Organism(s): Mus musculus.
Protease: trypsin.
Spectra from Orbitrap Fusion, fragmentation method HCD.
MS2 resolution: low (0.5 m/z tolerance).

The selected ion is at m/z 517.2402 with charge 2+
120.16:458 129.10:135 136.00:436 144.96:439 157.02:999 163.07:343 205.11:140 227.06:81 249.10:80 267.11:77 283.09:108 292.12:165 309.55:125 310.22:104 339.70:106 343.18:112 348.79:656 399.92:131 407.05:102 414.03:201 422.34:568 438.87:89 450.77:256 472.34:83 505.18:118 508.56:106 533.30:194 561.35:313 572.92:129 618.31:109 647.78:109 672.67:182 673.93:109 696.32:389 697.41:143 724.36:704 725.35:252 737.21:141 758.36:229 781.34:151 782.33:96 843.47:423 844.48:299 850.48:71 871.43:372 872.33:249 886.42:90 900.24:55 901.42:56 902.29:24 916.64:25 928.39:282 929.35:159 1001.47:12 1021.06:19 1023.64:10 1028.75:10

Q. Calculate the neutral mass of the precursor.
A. Neutral mass = 2 × (m/z − 1.00728) = 1032.466 Da.

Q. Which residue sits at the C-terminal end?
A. Serine, S.

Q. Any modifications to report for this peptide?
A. None to report.

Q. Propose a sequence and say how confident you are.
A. FQREYFGS (confidence 0.99)

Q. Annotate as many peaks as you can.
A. {"y2": 163.07, "y3": 310.22, "y6": 758.36, "y7": 886.42, "b4": 561.35, "b5": 724.36, "b6": 871.43, "b7": 928.39, "y3-H2O": 292.12, "a4": 533.30, "imm(Y)": 136.00, "b5 13C": 725.35, "b6 13C": 872.33, "b7 13C": 929.35}

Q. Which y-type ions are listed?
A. y2, y3, y6 and y7.